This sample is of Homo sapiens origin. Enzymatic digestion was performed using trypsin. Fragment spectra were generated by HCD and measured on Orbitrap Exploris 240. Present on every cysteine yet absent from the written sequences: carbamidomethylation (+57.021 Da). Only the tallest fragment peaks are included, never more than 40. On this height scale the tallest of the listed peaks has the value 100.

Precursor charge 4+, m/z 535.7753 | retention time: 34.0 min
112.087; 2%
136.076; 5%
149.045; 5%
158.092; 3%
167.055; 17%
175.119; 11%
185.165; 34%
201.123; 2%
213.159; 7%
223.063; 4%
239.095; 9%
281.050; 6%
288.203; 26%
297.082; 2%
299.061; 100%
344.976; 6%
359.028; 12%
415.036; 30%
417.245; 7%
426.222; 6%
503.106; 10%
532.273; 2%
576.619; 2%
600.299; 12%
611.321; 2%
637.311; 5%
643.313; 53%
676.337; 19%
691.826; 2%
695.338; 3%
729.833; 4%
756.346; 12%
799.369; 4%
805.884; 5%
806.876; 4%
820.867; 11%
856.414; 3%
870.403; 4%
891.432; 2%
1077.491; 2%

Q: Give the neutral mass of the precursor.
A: The calculation (m/z − 1.00728) × 4 returns 2139.072 Da.

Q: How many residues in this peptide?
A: 17 amino acid residues.

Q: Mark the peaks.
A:
m/z 175.119: y_1 +R
m/z 288.203: y_2 +I
m/z 417.245: y_3 +E
m/z 532.273: y_4 +D
m/z 695.338: y_5 +Y
m/z 426.222: y_6^2 +R
m/z 729.833: y_11^2
m/z 576.619: y_13^3 +IR
m/z 600.299: y_14^3 +A
m/z 643.313: y_15^3 +E
m/z 676.337: y_16^3 +V
m/z 213.159: b_2 +LV
m/z 158.092: y_1-NH3
m/z 799.369: y_12-NH3^2
m/z 891.432: y_14-NH3^2
m/z 185.165: a_2
m/z 112.087: immonium R-NH3
m/z 136.076: immonium Y

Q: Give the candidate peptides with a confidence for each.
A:
- LVEAIRTNYNDRYDEIR: 99%

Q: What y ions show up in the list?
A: y1, y2, y3, y4, y5, y6, y11, y13, y14, y15 and y16.

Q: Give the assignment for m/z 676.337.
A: You are looking at y_16^3 at m/z 676.337, which corresponds to the last 16 residues (VEAIRTNYNDRYDEIR), charge 3+.